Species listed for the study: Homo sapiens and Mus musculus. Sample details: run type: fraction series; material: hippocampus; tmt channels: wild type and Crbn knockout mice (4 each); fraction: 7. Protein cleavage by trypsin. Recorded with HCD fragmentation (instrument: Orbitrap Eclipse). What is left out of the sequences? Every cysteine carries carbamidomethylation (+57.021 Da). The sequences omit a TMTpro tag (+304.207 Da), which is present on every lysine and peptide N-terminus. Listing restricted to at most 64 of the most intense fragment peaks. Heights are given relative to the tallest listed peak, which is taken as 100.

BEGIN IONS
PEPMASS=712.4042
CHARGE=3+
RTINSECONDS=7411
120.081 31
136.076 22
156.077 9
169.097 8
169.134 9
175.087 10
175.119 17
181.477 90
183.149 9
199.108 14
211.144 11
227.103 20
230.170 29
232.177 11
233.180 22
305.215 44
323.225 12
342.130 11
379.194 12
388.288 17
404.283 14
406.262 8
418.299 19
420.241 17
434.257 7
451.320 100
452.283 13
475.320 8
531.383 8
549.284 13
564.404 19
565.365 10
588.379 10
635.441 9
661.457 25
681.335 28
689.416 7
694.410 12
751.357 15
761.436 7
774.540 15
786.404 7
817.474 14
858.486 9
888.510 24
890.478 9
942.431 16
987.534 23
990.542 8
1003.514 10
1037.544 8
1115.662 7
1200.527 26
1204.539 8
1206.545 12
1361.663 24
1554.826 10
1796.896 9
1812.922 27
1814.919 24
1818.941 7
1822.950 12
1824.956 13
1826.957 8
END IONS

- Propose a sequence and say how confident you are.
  {"DEW(ox)LRPEDLPIK": 0.90}

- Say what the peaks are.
  cleaved tag 305.215; PED internal 342.130; b1+ 420.241; y1+ 451.320; b2+ 549.284; y2+ 564.404; y3+ 661.457; b8++ 681.335; b3+ 751.357; y4+ 774.540; b10++ 786.404; y11++ 858.486; b5-NH3+ 1003.514; y7+ 1115.662; b8+ 1361.663